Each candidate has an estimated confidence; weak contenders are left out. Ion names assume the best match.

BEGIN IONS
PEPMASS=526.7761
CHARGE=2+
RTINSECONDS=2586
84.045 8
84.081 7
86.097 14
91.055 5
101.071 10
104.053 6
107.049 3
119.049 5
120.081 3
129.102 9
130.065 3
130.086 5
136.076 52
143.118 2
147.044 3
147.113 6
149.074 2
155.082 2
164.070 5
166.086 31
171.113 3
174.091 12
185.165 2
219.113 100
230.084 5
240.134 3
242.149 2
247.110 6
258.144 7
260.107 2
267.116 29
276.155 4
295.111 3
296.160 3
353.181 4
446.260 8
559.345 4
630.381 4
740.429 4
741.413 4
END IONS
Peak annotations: 147.113 is y1 +K, 276.155 is y2 +E, 446.260 is y4 +GL, 559.345 is y5 +L, 630.381 is y6 +A, 295.111 is b2 +YM, 129.102 is y1-H2O, 130.086 is y1-NH3, 258.144 is y2-H2O, 740.429 is y7-H2O, 741.413 is y7-NH3, 267.116 is a2, 242.149 is ALG internal, 84.045 is immonium E-H2O, 84.081 is immonium K-NH3, 86.097 is immonium L/I, 101.071 is immonium Q, 104.053 is immonium M, 136.076 is immonium Y
Peptide candidates:
1) YMQALGLEK	0.99
Modified residues: none; Formula: C47H77N11O14S; Intensity explained: 48%; Protein: Arginine--tRNA ligase (argS, A0A0B6AMU3); Protein positions: 187-195; Organism: Priestia megaterium; Measured neutral mass: 1051.538 Da; Order not fixed by the main ion series: Y1-M2, G6-L7

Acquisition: Source organism: Priestia megaterium NBRC 15308 = ATCC 14581. Proteomic analysis of Priestia megaterium cells on a Q Exactive mass spectrometer. Experimental condition: strain: NBRC 15308 (ATCC 14581). Protease for the digest: trypsin. Acquisition was done on Q Exactive.